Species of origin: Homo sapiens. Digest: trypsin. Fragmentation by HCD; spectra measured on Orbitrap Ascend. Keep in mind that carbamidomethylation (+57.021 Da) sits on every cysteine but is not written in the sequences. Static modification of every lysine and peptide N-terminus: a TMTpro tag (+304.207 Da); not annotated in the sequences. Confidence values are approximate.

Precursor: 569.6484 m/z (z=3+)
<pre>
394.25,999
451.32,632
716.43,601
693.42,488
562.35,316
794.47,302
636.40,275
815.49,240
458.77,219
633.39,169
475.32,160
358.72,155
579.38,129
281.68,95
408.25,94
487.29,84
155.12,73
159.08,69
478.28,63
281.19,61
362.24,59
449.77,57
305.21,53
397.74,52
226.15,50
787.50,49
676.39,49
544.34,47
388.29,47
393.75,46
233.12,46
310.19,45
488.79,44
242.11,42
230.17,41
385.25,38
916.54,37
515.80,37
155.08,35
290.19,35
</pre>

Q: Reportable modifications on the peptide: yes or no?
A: The answer is yes: phosphorylation on T5.

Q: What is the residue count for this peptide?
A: 11 residues.

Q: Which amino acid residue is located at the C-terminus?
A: Lysine, i.e. K.

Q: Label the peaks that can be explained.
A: 451.32 y1 +K; 579.38 y2 +Q; 290.19 y2(2+); 636.40 y3 +G; 693.42 y4 +G; 794.47 y5 +T; 397.74 y5(2+); 362.24 b1 +G; 475.32 b2 +L; 562.35 b3 +S; 633.39 b4 +A; 281.68 y2-NH3(2+); 310.19 y3-NH3(2+); 676.39 y4-NH3; 488.79 y7-H3PO4(2+); 544.34 b3-H2O; 716.43 b5-H3PO4; 815.49 b6-H3PO4; 916.54 b7-H3PO4; 159.08 internal-SA; 305.21 cleaved tag

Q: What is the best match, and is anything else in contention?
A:
* GLSAT[Phospho]VTGGQK [99%]